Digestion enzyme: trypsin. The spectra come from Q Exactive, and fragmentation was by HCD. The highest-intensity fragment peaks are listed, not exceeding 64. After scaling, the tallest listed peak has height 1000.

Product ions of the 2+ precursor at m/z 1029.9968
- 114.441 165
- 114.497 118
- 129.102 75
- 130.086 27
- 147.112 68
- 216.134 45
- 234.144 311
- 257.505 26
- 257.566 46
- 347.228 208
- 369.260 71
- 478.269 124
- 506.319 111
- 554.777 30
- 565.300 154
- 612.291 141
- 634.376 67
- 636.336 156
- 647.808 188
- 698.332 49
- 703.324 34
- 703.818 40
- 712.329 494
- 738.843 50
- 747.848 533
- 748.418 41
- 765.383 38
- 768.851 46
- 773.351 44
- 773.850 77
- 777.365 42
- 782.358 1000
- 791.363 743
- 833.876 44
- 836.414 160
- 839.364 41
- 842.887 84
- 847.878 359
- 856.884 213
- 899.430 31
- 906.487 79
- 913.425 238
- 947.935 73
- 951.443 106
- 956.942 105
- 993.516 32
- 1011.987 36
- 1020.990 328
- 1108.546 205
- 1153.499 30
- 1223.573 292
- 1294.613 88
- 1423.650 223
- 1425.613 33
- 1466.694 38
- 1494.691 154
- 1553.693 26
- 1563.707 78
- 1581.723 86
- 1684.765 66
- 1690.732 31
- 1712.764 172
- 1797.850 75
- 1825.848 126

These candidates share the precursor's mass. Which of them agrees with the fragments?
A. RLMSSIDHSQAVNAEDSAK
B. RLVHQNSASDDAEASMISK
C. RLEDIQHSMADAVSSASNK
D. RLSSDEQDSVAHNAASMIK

Best fit: B
Matched fragment ions of the b and y series: 2 for A, 35 for B, 4 for C and 5 for D.

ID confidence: very strong
What each peak is: 129.102 y1-H2O, 130.086 y1-NH3, 147.112 y1, 216.134 y2-H2O, 234.144 y2, 347.228 y3, 369.260 b3, 478.269 y4, 506.319 b4, 554.777 b10++, 565.300 y5, 612.291 b11++, 634.376 b5, 636.336 y6, 647.808 b12++, 703.324 b13-H2O++, 703.818 b13-NH3++, 712.329 b13++, 738.843 b14-H2O++, 747.848 b14++, 748.418 b6, 765.383 y7, 782.358 b15-H2O++, 791.363 b15++, 836.414 y8, 847.878 b16-H2O++, 856.884 b16++, 906.487 b8, 913.425 b17++, 947.935 b18-H2O++, 951.443 y9, 956.942 b18++, 993.516 b9, 1020.990 precursor-H2O++, 1108.546 b10, 1153.499 y11, 1223.573 b11, 1294.613 b12, 1423.650 b13, 1425.613 y14, 1466.694 a14, 1494.691 b14, 1563.707 b15-H2O, 1581.723 b15, 1684.765 a16, 1690.732 y16, 1712.764 b16, 1797.850 a17, 1825.848 b17